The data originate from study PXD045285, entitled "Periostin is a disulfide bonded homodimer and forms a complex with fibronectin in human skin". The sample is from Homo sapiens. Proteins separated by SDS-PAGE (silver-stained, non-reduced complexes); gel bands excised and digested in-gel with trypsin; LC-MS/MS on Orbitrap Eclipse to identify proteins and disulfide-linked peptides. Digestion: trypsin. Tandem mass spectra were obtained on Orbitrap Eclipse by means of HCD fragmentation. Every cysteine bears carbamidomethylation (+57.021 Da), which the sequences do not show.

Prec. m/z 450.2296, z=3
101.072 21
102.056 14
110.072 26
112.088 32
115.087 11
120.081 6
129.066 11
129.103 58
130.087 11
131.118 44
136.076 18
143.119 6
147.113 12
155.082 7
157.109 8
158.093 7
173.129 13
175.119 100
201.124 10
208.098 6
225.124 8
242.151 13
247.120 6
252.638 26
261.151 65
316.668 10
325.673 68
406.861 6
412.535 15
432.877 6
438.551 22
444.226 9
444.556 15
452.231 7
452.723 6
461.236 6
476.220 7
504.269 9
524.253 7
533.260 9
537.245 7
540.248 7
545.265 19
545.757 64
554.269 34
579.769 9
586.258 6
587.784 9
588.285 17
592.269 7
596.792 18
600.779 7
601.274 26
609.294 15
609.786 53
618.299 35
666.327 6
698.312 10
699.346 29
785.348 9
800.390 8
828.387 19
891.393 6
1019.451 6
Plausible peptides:
* LQGERDEW(kyn)RR	90%
Chemical formula: C55H89N21O19 | Calculated monoisotopic mass: 1347.6644 Da | Error: +1.9 ppm | Share of listed intensity explained: 62% | Cleavages seen: 6 of 9 | Source protein: Envoplakin (EVPL, Q92817) | Taxon: Homo sapiens
Matched peaks:
175.119 → y1
261.151 → y3(2+)
325.673 → y4(2+)
461.236 → y6(2+)
554.269 → y8(2+)
618.299 → y9(2+)
412.535 → y9(3+)
242.151 → b2
699.346 → b6
828.387 → b7
587.784 → b9(2+)
157.109 → y1-18
158.093 → y1-17
504.269 → y3-17
252.638 → y3-17(2+)
316.668 → y4-18(2+)
452.231 → y6-18(2+)
452.723 → y6-17(2+)
545.265 → y8-18(2+)
545.757 → y8-17(2+)
609.294 → y9-18(2+)
609.786 → y9-17(2+)
225.124 → b2-17
800.390 → a7
444.226 → parent-18(3+)
444.556 → parent-17(3+)
101.072 → imm(Q)
102.056 → imm(E)
112.088 → imm(R-17)